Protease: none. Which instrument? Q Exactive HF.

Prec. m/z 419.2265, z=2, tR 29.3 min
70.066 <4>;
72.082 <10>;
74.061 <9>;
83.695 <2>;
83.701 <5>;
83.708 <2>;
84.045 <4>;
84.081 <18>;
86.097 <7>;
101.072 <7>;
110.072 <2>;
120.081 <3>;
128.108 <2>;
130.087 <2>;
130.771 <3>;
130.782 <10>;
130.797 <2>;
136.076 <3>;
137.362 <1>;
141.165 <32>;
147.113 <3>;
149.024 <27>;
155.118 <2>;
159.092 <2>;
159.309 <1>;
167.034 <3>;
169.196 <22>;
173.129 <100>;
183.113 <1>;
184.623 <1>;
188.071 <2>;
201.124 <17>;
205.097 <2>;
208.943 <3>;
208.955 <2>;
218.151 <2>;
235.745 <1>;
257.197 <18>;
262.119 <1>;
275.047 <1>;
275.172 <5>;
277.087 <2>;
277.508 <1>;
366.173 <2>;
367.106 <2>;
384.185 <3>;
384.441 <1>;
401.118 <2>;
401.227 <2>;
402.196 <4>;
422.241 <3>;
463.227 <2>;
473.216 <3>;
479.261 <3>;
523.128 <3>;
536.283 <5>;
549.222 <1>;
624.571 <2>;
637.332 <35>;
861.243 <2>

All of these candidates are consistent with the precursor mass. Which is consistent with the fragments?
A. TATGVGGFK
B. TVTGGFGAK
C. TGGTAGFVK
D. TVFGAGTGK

Choice B (TVTGGFGAK).

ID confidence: almost certain
Fragment assignments: 72.082 -> V immonium, 74.061 -> a1+, 84.081 -> K-NH3 immonium, 120.081 -> F immonium, 130.087 -> y1-NH3+, 147.113 -> y1+, 173.129 -> a2+, 183.113 -> b2-H2O+, 201.124 -> b2+, 205.097 -> internal GF, 218.151 -> y2+, 262.119 -> internal GGF, 275.172 -> y3+, 422.241 -> y4+, 479.261 -> y5+, 536.283 -> y6+, 637.332 -> y7+